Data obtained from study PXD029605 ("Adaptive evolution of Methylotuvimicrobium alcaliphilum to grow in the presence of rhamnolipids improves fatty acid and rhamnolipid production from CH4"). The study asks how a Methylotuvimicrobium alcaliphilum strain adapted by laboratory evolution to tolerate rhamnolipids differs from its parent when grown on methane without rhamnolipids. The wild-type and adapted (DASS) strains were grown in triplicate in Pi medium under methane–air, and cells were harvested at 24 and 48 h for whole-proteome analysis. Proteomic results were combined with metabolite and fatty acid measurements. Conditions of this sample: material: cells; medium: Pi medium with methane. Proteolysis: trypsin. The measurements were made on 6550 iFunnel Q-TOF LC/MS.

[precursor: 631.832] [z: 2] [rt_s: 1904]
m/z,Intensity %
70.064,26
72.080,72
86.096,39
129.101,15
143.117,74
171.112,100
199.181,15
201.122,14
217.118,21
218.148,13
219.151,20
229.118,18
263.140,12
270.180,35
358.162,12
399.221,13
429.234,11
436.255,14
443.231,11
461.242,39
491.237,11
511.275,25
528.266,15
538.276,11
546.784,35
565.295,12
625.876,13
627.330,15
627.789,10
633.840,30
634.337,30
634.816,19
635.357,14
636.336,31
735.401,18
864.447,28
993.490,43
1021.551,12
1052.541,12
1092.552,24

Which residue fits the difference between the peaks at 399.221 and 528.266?
A gap of 129.045 fits glutamate (E), residue mass 129.043.

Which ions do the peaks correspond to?
72.080: Imm-V; 129.101: y(1)-18; 143.117: a(2); 171.112: b(2); 201.122: y(2)-17; 218.148: y(2); 229.118: VE internal; 270.180: b(3); 358.162: VEE internal; 399.221: b(4); 436.255: y(4); 528.266: b(5); 538.276: y(10)-17^2; 546.784: y(10)^2; 565.295: y(5); 627.330: b(6); 636.336: y(6); 735.401: y(7); 864.447: y(8); 993.490: y(9); 1092.552: y(10)

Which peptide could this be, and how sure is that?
{"AVVEEVAEFAAK": 0.99}

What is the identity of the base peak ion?
m/z 171.112 is due to b(2), that is, the first 2 residues (AV), charge 1+.

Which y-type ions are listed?
y2, y4, y5, y6, y7, y8, y9 and y10.

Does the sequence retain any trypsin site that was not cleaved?
Zero.

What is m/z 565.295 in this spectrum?
m/z 565.295, ion y(5), the last 5 residues (EFAAK), charge 1+.